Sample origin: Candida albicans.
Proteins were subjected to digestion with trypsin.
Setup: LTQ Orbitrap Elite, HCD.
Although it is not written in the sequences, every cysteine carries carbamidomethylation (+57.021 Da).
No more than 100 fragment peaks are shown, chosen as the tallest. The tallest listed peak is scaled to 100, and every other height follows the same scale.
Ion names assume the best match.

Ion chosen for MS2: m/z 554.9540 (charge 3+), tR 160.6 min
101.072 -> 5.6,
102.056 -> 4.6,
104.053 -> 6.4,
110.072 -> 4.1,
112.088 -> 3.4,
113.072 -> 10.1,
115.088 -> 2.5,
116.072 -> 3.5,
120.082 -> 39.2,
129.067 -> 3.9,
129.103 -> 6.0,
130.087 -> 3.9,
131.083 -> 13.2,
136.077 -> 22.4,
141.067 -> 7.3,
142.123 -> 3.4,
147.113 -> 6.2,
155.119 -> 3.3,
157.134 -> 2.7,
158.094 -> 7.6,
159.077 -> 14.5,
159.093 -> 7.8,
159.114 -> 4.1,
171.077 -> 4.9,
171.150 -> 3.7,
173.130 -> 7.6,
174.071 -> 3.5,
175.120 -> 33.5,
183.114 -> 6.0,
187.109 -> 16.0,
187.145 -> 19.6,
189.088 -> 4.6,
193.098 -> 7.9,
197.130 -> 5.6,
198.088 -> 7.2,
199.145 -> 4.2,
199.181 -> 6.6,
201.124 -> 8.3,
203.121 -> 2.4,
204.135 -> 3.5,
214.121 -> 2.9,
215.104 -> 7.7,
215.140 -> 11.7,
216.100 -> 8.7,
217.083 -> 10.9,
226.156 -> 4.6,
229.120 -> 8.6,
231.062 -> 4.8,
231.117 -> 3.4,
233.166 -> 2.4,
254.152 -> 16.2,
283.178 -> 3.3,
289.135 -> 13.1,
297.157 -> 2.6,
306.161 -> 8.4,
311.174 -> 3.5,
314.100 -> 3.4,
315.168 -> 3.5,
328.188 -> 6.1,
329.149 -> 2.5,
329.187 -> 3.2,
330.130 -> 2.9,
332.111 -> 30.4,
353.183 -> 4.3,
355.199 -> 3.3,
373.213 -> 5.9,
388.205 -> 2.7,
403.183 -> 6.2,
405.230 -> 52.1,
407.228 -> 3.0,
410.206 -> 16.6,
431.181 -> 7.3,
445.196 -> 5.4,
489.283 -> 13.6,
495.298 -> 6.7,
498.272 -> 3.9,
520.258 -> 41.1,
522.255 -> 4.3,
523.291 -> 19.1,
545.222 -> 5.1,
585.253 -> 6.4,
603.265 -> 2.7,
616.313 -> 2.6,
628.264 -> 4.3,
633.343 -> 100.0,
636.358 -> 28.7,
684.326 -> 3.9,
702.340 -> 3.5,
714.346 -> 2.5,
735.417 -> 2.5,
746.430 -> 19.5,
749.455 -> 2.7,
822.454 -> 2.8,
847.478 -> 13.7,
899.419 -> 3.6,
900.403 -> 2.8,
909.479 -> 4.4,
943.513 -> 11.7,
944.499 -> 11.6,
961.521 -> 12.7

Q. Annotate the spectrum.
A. 104.053 immonium M; 112.088 immonium R-NH3; 131.083 a2; 141.067 b2-H2O; 158.094 y1-NH3; 159.077 b2; 175.120 y1; 187.109 internal DV-CO; 187.145 internal TI-CO; 189.088 internal TD-CO; 197.130 internal TI-H2O; 198.088 internal NT-H2O; 201.124 internal LD-CO; 203.121 y3 2+; 214.121 internal VN; 215.104 internal DV; 215.140 internal TI; 216.100 internal NT; 217.083 internal TD; 229.120 internal LD; 231.062 internal DD; 231.117 internal VM; 254.152 b3-H2O; 289.135 y2-NH3; 297.157 internal VNT-H2O; 306.161 y2; 311.174 internal NTI-H2O; 314.100 internal TDD-H2O; 315.168 internal VNT; 328.188 internal LDV; 329.149 internal DVN; 329.187 internal NTI; 330.130 internal DDV; 332.111 internal TDD; 355.199 b4-H2O; 373.213 b4; 388.205 y3-NH3; 405.230 y3; 431.181 internal TDDV; 445.196 internal ITDD; 520.258 y4; 585.253 b6-H2O; 603.265 b6; 616.313 y5-NH3; 633.343 y5; 684.326 b7-H2O; 702.340 b7; 746.430 y6; 847.478 y7; 899.419 b9-H2O; 900.403 b9-NH3; 943.513 y8-H2O; 944.499 y8-NH3; 961.521 y8

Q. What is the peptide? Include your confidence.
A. GTITDDVNTILDVMR
P(correct): 99%

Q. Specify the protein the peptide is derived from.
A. Mitochondrial 54S ribosomal protein MRPL1 (CAALFM_C500030WA, A0A1D8PMT8), residues 187 to 201.

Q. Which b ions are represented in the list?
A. b2, b4, b6 and b7.

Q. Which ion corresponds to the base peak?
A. The peak at m/z 633.343 comes from y5, that is, the last 5 residues (LDVMR), charge 1+.

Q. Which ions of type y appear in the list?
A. y1, y2, y3, y4, y5, y6, y7 and y8.